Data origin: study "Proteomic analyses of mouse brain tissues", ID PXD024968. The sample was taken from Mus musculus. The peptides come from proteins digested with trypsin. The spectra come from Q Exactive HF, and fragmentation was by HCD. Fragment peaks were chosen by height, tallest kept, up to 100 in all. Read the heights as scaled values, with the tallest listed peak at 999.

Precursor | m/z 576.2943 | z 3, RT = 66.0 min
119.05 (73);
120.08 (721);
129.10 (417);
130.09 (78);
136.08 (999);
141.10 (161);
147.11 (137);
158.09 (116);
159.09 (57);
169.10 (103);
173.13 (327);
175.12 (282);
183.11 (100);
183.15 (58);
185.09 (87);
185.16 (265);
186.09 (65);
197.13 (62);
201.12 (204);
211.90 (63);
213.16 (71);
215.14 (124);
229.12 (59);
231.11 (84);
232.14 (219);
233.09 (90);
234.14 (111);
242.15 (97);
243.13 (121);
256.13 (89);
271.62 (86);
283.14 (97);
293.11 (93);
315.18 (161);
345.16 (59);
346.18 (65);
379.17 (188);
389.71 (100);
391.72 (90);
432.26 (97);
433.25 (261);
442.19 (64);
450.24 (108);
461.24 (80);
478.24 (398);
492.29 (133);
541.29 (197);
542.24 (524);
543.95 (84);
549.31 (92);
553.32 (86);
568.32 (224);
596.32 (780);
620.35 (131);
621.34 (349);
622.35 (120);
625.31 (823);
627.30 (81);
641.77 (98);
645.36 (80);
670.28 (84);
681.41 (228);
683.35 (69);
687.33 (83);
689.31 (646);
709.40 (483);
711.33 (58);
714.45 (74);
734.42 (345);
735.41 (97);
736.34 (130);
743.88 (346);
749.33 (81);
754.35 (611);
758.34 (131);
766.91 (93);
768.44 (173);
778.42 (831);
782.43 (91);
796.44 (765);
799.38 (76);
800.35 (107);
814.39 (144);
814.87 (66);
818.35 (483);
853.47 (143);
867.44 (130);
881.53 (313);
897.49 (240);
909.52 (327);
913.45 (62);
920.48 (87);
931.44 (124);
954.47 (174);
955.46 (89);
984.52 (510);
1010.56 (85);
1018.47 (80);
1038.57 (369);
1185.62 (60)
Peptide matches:
1) RIYYLSLEFYM[Oxidation]GR - 0.99
Molecular formula: C81H119N19O21S
Theoretical neutral mass: 1725.8549 Da
Error: +3.6 ppm
Explained intensity: 62%
Bonds covered: 9 of 12
Residues whose order the peaks leave open: R1-Y3, Y10-M11
What each peak is: 120.08 [immonium F] | 136.08 [immonium Y] | 158.09 [y1-17] | 173.13 [internal LS-28] | 175.12 [y1] | 183.11 [internal LS-18] | 201.12 [internal LS] | 215.14 [internal LE-28] | 232.14 [y2] | 243.13 [internal LE] | 271.62 [y4^2] | 315.18 [y3-64] | 345.16 [y5^2] | 389.71 [b6-18^2] | 433.25 [b3] | 478.24 [y4-64] | 542.24 [y4] | 568.32 [a4] | 596.32 [b4] | 625.31 [y5-64] | 681.41 [a5] | 689.31 [y5] | 709.40 [b5] | 754.35 [y6-64] | 768.44 [a6] | 778.42 [b6-18] | 796.44 [b6] | 800.35 [y6-18] | 818.35 [y6] | 867.44 [y7-64] | 881.53 [a7] | 909.52 [b7] | 931.44 [y7] | 954.47 [y8-64] | 1010.56 [a8] | 1018.47 [y8] | 1038.57 [b8] | 1185.62 [b9]